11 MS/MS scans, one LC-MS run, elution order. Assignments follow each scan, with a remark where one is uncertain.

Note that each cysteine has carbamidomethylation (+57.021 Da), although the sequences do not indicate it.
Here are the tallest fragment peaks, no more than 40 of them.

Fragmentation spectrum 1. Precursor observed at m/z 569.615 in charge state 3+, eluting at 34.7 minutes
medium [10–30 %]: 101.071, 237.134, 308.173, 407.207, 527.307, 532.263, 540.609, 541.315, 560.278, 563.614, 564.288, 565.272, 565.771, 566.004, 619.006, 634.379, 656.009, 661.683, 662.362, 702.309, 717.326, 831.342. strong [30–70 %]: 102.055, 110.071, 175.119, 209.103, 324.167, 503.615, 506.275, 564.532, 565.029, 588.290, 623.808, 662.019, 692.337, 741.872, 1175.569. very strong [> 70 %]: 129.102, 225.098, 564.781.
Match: SHVHAPGEEEKVMTR
Reliability: firm, 99%
Runners-up: none found
PTMs: none
Molecular formula: C71H115N23O24S
Calculated monoisotopic mass: 1705.8206 Da
Cleavages seen: 7 of 14
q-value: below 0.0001
Precursor neutral mass: 1705.823 Da
Interpreted peaks: 102.06 -> immonium E, 110.07 -> immonium H, 175.12 -> y1, 209.10 -> int. HA, 225.10 -> b2, 237.13 -> int. HV, 308.17 -> int. VHA, 324.17 -> b3, 407.21 -> y3, 506.28 -> y4, 532.26 -> b5, 563.61 -> precursor-H2O(3+), 588.29 -> y10(2+), 623.81 -> y11(2+), 692.34 -> y12(2+), 741.87 -> y13(2+), 1175.57 -> y10

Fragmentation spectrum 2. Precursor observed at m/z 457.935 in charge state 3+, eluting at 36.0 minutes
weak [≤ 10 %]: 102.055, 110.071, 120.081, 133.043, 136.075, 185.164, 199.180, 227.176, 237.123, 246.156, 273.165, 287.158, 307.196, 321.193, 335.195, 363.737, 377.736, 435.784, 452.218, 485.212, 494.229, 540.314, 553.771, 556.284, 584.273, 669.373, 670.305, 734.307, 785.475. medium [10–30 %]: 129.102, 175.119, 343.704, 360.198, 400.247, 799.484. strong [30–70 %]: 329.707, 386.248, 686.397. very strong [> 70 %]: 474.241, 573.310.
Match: CKKGVLIVNNAR
Reliability: firm, 99%
Runners-up: none found
PTMs: only the fixed ones
Molecular formula: C58H106N20O16S
Calculated monoisotopic mass: 1370.7816 Da
Cleavages seen: 7 of 11
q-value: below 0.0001
Precursor neutral mass: 1370.783 Da
Interpreted peaks: 133.04 -> a1, 175.12 -> y1, 199.18 -> int. LI-CO, 227.18 -> int. LI, 246.16 -> y2, 287.16 -> b5(2+), 335.20 -> b6-NH3(2+), 343.70 -> b6(2+), 360.20 -> y3, 400.25 -> b7(2+), 474.24 -> b4, 556.28 -> b5-NH3, 573.31 -> b5, 669.37 -> b6-NH3, 686.40 -> b6, 799.48 -> b7

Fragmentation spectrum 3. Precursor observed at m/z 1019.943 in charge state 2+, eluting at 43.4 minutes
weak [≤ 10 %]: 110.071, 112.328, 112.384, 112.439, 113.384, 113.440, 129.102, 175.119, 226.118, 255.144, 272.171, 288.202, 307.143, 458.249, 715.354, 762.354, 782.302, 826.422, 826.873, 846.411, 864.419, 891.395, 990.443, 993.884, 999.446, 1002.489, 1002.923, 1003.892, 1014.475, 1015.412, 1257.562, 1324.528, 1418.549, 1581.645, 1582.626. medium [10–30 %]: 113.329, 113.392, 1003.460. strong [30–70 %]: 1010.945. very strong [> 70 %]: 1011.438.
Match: QEEEHEQREEQEWPR
Reliability: firm, 99%
Runners-up: none found
PTMs: none
Molecular formula: C84H123N27O33
Calculated monoisotopic mass: 2037.8777 Da
Cleavages seen: 8 of 14
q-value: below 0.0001
Precursor neutral mass: 2037.871 Da
Interpreted peaks: 110.07 -> immonium H, 175.12 -> y1, 255.14 -> y2-NH3, 272.17 -> y2, 458.25 -> y3, 715.35 -> y5, 762.35 -> y11(2+), 782.30 -> b6, 826.87 -> y12(2+), 891.40 -> y13(2+), 1010.95 -> precursor-H2O(2+), 1011.44 -> precursor-NH3(2+), 1324.53 -> b10, 1581.65 -> b12

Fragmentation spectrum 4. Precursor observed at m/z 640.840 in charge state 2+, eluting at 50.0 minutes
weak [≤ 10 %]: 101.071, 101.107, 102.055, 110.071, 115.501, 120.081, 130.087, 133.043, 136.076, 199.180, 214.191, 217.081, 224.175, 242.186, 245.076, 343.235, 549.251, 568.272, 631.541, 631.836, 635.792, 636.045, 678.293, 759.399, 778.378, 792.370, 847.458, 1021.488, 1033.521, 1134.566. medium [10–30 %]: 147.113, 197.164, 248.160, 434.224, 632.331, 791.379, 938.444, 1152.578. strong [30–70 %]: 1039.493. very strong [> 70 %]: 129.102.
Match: KITFLEDGETK
Reliability: firm, 99%
Runners-up: none found
PTMs: none
Molecular formula: C57H93N13O20
Calculated monoisotopic mass: 1279.6660 Da
Cleavages seen: 9 of 10
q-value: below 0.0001
Precursor neutral mass: 1279.665 Da
Interpreted peaks: 101.11 -> a1, 102.06 -> immonium E, 120.08 -> immonium F, 129.10 -> y1-H2O, 130.09 -> y1-NH3, 147.11 -> y1, 214.19 -> a2, 217.08 -> int. ED-CO, 224.18 -> b2-H2O, 242.19 -> b2, 245.08 -> int. ED, 248.16 -> y2, 343.24 -> b3, 434.22 -> y4, 549.25 -> y5, 631.84 -> precursor-H2O(2+), 632.33 -> precursor-NH3(2+), 678.29 -> y6, 791.38 -> y7, 847.46 -> b7, 938.44 -> y8, 1021.49 -> y9-H2O, 1033.52 -> b9, 1039.49 -> y9, 1134.57 -> b10, 1152.58 -> y10

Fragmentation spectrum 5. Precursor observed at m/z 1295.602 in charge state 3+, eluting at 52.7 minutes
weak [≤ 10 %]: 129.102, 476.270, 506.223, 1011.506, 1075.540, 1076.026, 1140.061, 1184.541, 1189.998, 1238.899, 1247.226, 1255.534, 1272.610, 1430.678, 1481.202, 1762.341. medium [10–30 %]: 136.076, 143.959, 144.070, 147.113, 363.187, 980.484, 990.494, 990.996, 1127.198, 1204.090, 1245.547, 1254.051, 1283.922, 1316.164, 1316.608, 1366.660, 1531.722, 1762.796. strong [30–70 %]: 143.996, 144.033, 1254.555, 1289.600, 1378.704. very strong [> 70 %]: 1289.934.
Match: LGYGDSTETTQTSHQEQNTGNEKPSTISSATSAITDK
Reliability: good, 90%
Runners-up: none found
PTMs: none
Molecular formula: C158H254N46O68
Calculated monoisotopic mass: 3883.7832 Da
Cleavages seen: 19 of 36
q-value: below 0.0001
Precursor neutral mass: 3883.784 Da
Interpreted peaks: 129.10 -> y1-H2O, 136.08 -> immonium Y, 147.11 -> y1, 363.19 -> y3, 476.27 -> y4, 506.22 -> b5, 980.48 -> y10, 1011.51 -> y20(2+), 1075.54 -> y21(2+), 1140.06 -> y22(2+), 1184.54 -> y34(3+), 1190.00 -> b22(2+), 1204.09 -> y23(2+), 1238.90 -> y35(3+), 1245.55 -> b23-NH3(2+), 1254.05 -> b23(2+), 1254.56 -> b12, 1272.61 -> y24(2+), 1289.60 -> precursor-H2O(3+), 1289.93 -> precursor-NH3(3+), 1366.66 -> y26(2+), 1378.70 -> y14, 1430.68 -> y27(2+), 1481.20 -> y28(2+), 1531.72 -> y29(2+)

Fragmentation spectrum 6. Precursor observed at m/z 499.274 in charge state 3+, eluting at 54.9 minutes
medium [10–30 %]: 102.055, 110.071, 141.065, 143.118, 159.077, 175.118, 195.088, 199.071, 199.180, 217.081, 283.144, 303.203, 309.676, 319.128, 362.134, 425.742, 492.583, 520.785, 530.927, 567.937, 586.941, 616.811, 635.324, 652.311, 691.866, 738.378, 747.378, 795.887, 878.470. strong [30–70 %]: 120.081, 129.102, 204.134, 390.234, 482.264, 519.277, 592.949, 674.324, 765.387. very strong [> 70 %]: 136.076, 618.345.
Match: ILGHEASGIVESVGK
Reliability: firm, 99%
Runners-up: none found
PTMs: none
Molecular formula: C65H110N18O22
Calculated monoisotopic mass: 1494.8042 Da
Cleavages seen: 8 of 14
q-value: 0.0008
Precursor neutral mass: 1494.800 Da
Interpreted peaks: 102.06 -> immonium E, 110.07 -> immonium H, 129.10 -> y1-H2O, 199.18 -> a2, 204.13 -> y2, 303.20 -> y3, 309.68 -> y6(2+), 390.23 -> y4, 519.28 -> y5, 618.35 -> y6, 635.32 -> y13(2+), 691.87 -> y14(2+), 747.38 -> b8-H2O, 765.39 -> b8, 878.47 -> b9

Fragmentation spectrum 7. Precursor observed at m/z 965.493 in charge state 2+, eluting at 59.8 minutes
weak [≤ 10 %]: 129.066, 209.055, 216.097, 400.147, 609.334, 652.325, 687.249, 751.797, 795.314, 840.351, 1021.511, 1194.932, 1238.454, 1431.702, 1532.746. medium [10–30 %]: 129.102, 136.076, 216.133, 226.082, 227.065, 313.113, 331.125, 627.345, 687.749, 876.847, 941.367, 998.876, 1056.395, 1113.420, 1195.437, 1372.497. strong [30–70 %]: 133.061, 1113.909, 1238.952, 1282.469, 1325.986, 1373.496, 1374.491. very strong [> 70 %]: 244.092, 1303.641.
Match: VLGQTQPGGAASVMQSAATR
Reliability: tentative, 60%
Runners-up: none found
Precursor neutral mass: 1928.971 Da
Interpreted peaks: 609.33 -> b6-H2O, 627.35 -> b6, 652.33 -> y14(2+), 1021.51 -> y10, 1303.64 -> y14, 1431.70 -> y15, 1532.75 -> y16

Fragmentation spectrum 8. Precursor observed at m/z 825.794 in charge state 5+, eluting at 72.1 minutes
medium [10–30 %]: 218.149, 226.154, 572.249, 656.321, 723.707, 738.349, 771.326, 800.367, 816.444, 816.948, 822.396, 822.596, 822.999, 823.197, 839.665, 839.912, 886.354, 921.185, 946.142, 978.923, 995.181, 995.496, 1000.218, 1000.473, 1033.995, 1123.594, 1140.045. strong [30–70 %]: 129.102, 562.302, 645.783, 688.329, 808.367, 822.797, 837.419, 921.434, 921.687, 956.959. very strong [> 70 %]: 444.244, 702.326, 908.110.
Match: KPEDWDDKEFIPDPEDKKPEGYDDIPKELPDPEAK
Reliability: good, 90%
Runners-up: none found
PTMs: none
Molecular formula: C185H274N42O65
Calculated monoisotopic mass: 4123.9426 Da
Cleavages seen: 13 of 34
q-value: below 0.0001
Precursor neutral mass: 4123.934 Da
Interpreted peaks: 129.10 -> y1-H2O, 218.15 -> y2, 226.15 -> b2, 444.24 -> y4, 562.30 -> y10(2+), 572.25 -> b9(2+), 645.78 -> b10(2+), 656.32 -> y6, 702.33 -> b11(2+), 723.71 -> y19(3+), 738.35 -> b18(3+), 771.33 -> b6, 808.37 -> b13(2+), 822.40 -> precursor-NH3(5+), 822.60 -> precursor-NH3(5+) iso1, 822.80 -> precursor-NH3(5+) iso2, 823.00 -> precursor-NH3(5+) iso3, 837.42 -> y22(3+), 886.35 -> b7, 908.11 -> y24(3+), 956.96 -> y17(2+), 978.92 -> b16(2+), 1123.59 -> y10

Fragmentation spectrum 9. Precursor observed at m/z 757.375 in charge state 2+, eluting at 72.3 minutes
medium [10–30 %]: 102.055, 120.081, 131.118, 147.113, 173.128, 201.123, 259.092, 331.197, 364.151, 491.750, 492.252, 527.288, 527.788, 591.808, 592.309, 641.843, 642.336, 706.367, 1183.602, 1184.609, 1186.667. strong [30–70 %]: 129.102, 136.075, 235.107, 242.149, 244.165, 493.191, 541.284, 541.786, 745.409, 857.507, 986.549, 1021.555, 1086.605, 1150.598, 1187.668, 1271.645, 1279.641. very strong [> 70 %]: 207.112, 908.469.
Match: AYEEIYQEDLIK
Reliability: firm, 99%
Runners-up: none found
PTMs: none
Molecular formula: C69H104N14O24
Calculated monoisotopic mass: 1512.7348 Da
Cleavages seen: 6 of 11
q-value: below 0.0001
Precursor neutral mass: 1512.735 Da
Interpreted peaks: 102.06 -> immonium E, 129.10 -> y1-H2O, 136.08 -> immonium Y, 147.11 -> y1, 207.11 -> a2, 235.11 -> b2, 364.15 -> b3, 493.19 -> b4, 745.41 -> y6, 908.47 -> y7, 1021.56 -> y8, 1150.60 -> y9, 1279.64 -> y10

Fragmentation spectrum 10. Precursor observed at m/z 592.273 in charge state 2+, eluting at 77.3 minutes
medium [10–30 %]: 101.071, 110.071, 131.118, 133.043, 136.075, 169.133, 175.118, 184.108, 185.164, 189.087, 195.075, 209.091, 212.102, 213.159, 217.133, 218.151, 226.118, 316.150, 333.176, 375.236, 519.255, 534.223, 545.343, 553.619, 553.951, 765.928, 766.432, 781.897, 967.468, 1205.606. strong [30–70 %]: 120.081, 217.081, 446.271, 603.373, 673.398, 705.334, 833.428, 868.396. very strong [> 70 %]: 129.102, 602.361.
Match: TDVYWWDAK
Reliability: firm, 99%
Runners-up: none found
PTMs: none
Molecular formula: C57H74N12O16
Calculated monoisotopic mass: 1182.5346 Da
Cleavages seen: 6 of 8
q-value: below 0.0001
Precursor neutral mass: 1182.531 Da
Interpreted peaks: 129.10 -> y1-H2O, 136.08 -> immonium Y, 189.09 -> a2, 217.08 -> b2, 218.15 -> y2, 316.15 -> b3, 333.18 -> y3, 519.26 -> y4, 705.33 -> y5, 868.40 -> y6, 967.47 -> y7

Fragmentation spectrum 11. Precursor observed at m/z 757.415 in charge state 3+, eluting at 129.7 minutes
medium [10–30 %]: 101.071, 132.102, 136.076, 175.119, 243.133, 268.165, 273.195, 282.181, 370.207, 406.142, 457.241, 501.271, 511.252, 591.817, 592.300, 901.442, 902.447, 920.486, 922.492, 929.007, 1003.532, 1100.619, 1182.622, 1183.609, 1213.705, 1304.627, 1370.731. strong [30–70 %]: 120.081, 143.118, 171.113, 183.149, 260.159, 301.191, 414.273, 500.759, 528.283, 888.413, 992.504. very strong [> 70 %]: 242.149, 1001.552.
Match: AVANTAPFEVLSLAGSIANALQI
Reliability: good, 90%
Runners-up: none found
PTMs: none
Molecular formula: C102H168N26O32
Calculated monoisotopic mass: 2269.2318 Da
Cleavages seen: 7 of 22
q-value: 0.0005
Precursor neutral mass: 2269.223 Da
Interpreted peaks: 101.07 -> immonium Q, 120.08 -> immonium F, 132.10 -> y1, 143.12 -> a2, 171.11 -> b2, 242.15 -> b3, 243.13 -> y2-NH3, 260.16 -> y2, 370.21 -> int. IANA, 457.24 -> b5, 511.25 -> b6-NH3, 528.28 -> b6, 901.44 -> b9, 902.45 -> b9 iso1, 1182.62 -> b12-H2O, 1183.61 -> b12-NH3

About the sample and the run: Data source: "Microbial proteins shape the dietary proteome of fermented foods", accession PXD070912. Metaproteomic survey of 17 fermented foods, each analysed in triplicate, to measure how much microbial protein contributes to the food proteome. This subset holds three tempeh runs. Sample details: material: tempeh; extract: SDS lysate, S-Trap tryptic peptides. Proteins were subjected to digestion with trypsin. The measurements used Orbitrap Exploris 480 as the mass spectrometer and HCD for fragmentation.